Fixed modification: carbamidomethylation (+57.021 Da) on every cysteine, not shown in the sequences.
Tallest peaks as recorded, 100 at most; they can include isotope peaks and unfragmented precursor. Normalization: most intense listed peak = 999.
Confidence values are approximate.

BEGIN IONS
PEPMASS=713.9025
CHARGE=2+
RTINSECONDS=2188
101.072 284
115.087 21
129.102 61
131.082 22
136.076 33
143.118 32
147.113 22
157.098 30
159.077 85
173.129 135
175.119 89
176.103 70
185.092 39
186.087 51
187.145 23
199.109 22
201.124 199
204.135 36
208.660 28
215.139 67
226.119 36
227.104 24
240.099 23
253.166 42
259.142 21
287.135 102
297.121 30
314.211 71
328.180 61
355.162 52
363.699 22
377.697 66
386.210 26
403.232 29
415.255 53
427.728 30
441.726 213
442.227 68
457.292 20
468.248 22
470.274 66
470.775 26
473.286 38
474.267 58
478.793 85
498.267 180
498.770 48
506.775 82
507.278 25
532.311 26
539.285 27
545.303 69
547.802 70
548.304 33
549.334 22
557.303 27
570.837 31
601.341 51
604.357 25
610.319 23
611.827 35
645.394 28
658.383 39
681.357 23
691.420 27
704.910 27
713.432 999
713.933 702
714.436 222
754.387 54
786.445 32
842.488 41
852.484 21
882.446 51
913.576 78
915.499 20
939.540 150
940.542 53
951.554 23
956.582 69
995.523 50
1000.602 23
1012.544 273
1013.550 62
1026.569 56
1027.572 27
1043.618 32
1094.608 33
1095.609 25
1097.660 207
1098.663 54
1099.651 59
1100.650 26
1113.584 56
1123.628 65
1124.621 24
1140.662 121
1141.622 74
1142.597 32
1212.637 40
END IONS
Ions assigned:
* 101.072 = imm Q
* 1140.662 = y10
* 287.135 = b3
* 478.793 = y8^2+
* 159.077 = b2
* 956.582 = y8
* 470.274 = y8-NH3^2+
* 1123.628 = y10-NH3
* 129.102 = y1-H2O
* 1043.618 = y9
* 570.837 = y10^2+
* 645.394 = y5
* 470.775 = y8-NH3^2+ 13C
* 532.311 = y4
* 131.082 = a2
* 147.113 = y1
* 259.142 = a3
Best candidate: TGQPSPTLLDK[Carbamyl]VK
Probability correct: 90%
Next best: none
Modified residues: carbamylation on K11; Formula: C62H107N17O21; Share of listed intensity explained: 15%; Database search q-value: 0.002; Measured neutral mass: 1425.790 Da

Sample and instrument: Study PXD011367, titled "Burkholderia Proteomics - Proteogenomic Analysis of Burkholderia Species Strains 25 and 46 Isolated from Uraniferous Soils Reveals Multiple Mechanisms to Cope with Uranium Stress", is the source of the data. Sample from Burkholderia sp. H5.7(2011). Recorded for this sample: strain: SRS-46; genome: SAMN08567954; material: cells; treatment: untreated (no uranium); dose: 0 µM uranium; time: 1 day; medium: 4 M medium with 0.04% yeast extract. Digestion protease: trypsin. The data come from Q Exactive.